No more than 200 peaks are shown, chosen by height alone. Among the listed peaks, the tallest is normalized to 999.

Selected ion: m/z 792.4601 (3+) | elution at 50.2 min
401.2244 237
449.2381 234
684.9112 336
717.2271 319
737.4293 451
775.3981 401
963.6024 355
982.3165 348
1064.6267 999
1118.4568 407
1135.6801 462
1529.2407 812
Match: TVGSAVAAGSLVNLATILYLNSIK [60%]
Assigned peaks: 737.4293 y6+; 963.6024 y8+; 1064.6267 y9+; 1135.6801 y10+

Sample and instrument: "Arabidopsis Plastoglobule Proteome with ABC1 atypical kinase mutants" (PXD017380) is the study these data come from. The sample analysed here came from Arabidopsis thaliana. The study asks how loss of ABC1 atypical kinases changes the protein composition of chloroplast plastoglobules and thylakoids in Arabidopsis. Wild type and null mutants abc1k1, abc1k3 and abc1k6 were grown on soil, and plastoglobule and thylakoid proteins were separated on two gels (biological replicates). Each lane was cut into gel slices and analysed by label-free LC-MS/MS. Enzyme used for proteolysis: trypsin. The measurements were made on Q Exactive.